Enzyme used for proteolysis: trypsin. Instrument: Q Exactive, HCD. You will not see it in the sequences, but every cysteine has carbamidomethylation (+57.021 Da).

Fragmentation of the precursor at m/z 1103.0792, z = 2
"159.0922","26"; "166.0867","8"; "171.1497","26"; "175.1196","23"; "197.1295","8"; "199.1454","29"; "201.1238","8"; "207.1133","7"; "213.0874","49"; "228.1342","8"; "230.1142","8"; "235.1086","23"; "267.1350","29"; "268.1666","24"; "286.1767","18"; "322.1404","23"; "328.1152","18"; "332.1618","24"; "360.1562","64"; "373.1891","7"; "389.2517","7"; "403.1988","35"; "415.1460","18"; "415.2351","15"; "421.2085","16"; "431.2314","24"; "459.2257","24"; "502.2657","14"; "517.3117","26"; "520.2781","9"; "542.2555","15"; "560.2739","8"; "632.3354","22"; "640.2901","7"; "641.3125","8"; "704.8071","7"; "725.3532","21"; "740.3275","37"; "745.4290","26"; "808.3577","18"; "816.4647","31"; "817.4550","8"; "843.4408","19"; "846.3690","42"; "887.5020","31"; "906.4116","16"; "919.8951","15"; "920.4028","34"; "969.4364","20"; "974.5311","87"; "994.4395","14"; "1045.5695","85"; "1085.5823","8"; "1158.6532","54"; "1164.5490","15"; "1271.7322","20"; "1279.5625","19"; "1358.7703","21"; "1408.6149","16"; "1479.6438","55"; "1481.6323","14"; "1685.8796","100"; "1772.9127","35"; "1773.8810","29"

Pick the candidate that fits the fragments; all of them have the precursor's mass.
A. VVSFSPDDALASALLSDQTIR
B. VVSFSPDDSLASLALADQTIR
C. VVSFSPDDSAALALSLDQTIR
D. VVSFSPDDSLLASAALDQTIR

Option D. How many b and y ions match? 11 for A, 15 for B, 13 for C and 18 for D.

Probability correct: 99%
What each peak is: a2+ (171.1497) | y1+ (175.1196) | b2+ (199.1454) | SL internal (201.1238) | SF-CO internal (207.1133) | PD internal (213.0874) | QT internal (230.1142) | SF internal (235.1086) | b3-H2O+ (268.1666) | b3+ (286.1767) | SFS internal (322.1404) | PDD internal (328.1152) | FSP internal (332.1618) | y3+ (389.2517) | SPDD internal (415.1460) | b4-H2O+ (415.2351) | VSFS internal (421.2085) | b5-H2O+ (502.2657) | y4+ (517.3117) | b5+ (520.2781) | y5+ (632.3354) | PDDSLL internal (641.3125) | y6+ (745.4290) | y7+ (816.4647) | y16++ (843.4408) | y8+ (887.5020) | y9+ (974.5311) | y10+ (1045.5695) | y11+ (1158.6532) | y12+ (1271.7322) | y13+ (1358.7703) | y16+ (1685.8796) | y17+ (1772.9127)